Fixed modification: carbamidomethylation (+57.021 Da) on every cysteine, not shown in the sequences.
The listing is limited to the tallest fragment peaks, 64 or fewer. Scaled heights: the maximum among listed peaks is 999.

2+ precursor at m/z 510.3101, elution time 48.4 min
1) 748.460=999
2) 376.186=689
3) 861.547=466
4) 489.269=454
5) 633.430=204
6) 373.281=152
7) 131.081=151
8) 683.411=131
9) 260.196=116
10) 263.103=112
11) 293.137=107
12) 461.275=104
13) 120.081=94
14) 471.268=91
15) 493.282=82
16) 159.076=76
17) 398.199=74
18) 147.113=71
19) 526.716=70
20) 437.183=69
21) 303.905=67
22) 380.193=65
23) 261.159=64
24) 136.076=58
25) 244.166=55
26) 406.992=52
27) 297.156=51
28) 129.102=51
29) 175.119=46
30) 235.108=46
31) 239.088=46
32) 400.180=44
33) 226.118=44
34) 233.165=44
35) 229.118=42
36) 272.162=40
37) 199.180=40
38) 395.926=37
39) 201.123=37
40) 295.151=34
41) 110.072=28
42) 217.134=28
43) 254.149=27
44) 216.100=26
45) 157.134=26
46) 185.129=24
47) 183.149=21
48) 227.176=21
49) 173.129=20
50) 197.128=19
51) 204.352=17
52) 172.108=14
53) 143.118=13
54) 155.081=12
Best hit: SAIDFILLK
Confidence: very high
Mods: none | Formula: C49H82N10O13 | Theoretical neutral mass: 1018.6063 Da | Precursor error: -0.6 ppm | Backbone bonds with an ion: 6 of 8 | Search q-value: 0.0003 | Protein: Serine aminopeptidase S33 domain-containing protein (PPAR00522_LOCUS21020, A0A7S0VNT9) | Order not shown by the fragments: S1-A2, F5-I6
Identified fragments: 120.08 imm F, 129.10 y1-18, 131.08 a2, 147.11 y1, 157.13 int. AI-28, 159.08 b2, 185.13 int. AI, 199.18 int. IL-28, 201.12 int. ID-28, 227.18 int. IL, 229.12 int. ID, 233.17 int. FI-28, 235.11 int. DF-28, 244.17 a3, 254.15 b3-18, 260.20 y2, 261.16 int. FI, 263.10 int. DF, 272.16 b3, 373.28 y3, 376.19 int. IDF, 489.27 int. IDFI, 633.43 y5, 748.46 y6, 861.55 y7

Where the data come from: This sample is of Polytomella sp. SAG 198.80 origin. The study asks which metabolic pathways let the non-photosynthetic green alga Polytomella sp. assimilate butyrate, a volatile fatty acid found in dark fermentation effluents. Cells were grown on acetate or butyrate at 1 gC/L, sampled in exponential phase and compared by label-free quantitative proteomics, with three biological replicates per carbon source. The sample: strain: SAG 198.80; material: cells; medium: HBP medium with butyrate (1 gC/L); time: exponential growth phase. Enzymatic digestion was performed using trypsin. Acquired on Q Exactive HF.